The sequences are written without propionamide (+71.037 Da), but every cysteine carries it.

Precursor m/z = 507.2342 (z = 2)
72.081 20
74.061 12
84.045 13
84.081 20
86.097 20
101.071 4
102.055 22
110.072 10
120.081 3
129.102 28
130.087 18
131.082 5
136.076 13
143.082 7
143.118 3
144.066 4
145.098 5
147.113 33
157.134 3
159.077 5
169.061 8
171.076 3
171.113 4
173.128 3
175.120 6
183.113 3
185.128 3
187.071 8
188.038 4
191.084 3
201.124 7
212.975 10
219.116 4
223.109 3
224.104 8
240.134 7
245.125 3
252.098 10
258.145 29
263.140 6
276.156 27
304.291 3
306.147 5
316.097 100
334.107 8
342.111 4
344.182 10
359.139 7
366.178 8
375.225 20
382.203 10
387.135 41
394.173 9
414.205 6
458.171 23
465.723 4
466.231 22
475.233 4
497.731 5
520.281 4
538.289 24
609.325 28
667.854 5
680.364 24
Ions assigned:
imm E-H2O	84.045
imm K-NH3	84.081
imm L/I	86.097
imm E	102.055
y1-H2O	129.102
y1-NH3	130.087
imm Y	136.076
internal AA	143.082
y1	147.113
internal EG-CO	159.077
internal EG-H2O	169.061
internal EG	187.071
internal AAY	306.147
b3-H2O	316.097
b3	334.107
y3	375.225
b4-H2O	387.135
b5-H2O	458.171
precursor-CH4SO²⁺	475.233
y4-H2O	520.281
y4	538.289
y5	609.325
y6	680.364
Putative peptide: M(+15.99)EGAAYDLK, 95%
Mods: oxidation on M1
Theoretical neutral mass: 1012.4535 Da
Precursor mass error: +0.3 ppm
Matched intensity: 61%
Cleavages seen: 5 of 8
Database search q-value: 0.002
Source protein: Muscleblind like splicing regulator 3 (MBNL3, A0A3Q1LP57)
Taxon: Bos taurus
Observed mass: 1012.454 Da
Order not shown by the fragments: M1-G3, D7-L8

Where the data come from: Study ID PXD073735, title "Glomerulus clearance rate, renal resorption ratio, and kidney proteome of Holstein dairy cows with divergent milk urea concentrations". The biological source of the sample is Bos taurus. Digested with trypsin. Recorded on Q Exactive HF.